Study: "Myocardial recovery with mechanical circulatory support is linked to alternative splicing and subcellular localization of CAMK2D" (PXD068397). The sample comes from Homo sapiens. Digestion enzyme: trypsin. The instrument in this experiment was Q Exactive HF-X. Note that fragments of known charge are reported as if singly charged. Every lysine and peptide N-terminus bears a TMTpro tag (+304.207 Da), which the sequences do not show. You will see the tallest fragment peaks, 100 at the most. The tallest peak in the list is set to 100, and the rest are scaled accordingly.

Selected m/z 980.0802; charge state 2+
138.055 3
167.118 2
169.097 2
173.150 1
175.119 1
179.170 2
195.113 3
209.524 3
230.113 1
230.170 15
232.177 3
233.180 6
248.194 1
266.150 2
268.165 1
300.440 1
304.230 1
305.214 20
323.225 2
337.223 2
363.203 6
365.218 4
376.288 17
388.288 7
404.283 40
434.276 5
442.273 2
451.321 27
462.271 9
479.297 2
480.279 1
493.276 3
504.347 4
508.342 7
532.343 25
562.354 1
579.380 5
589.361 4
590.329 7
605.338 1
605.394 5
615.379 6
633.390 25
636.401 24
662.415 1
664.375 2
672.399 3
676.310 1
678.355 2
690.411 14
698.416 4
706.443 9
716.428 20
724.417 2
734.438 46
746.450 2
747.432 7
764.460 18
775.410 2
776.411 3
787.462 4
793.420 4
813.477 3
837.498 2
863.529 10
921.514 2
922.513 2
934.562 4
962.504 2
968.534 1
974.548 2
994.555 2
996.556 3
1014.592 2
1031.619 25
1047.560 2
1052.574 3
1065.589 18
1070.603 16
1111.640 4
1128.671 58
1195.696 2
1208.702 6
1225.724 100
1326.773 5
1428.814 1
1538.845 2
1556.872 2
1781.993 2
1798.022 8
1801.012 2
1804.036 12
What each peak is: int(PP-CO) = 167.118, int(PA) = 169.097, int(PP) = 195.113, int(QT) = 230.113, int(PPA) = 266.150, int(PAV) = 268.165, intact tag = 305.214, int(PPPA) = 363.203, int(PPAV) = 365.218, a_1 = 376.288, b_1 = 404.283, y_1 = 451.321, int(PPPAV) = 462.271, int(PPAVQ) = 493.276, a_2 = 504.347, b_2 = 532.343, y_2-NH3 = 562.354, y_2 = 579.380, int(PPPAVQ) = 590.329, a_3 = 605.394, b_3-H2O = 615.379, b_3 = 633.390, y_3 = 636.401, a_4 = 706.443, b_4-H2O = 716.428, b_4 = 734.438, y_4-H2O = 746.450, y_4-NH3 = 747.432, y_4 = 764.460, b_5-H2O = 813.477, y_5 = 863.529, y_6 = 934.562, y_7-NH3 = 1014.592, y_7 = 1031.619, y_8-NH3 = 1111.640, y_8 = 1128.671, b_9 = 1195.696, y_9-NH3 = 1208.702, y_9 = 1225.724, y_10 = 1326.773, y_12-NH3 = 1538.845
Peptide candidates:
1) VQTTPPPAVQGQK, 99%
Chemical formula: C75[13C]14H149N19[15N]4O25 | Monoisotopic mass: 1958.1446 Da | Matched intensity: 74% | Cleavages seen: 12 of 12 | Source protein: AP2-associated protein kinase 1 (AAK1, Q2M2I8) | Location: 603-615 | Measured neutral mass: 1958.146 Da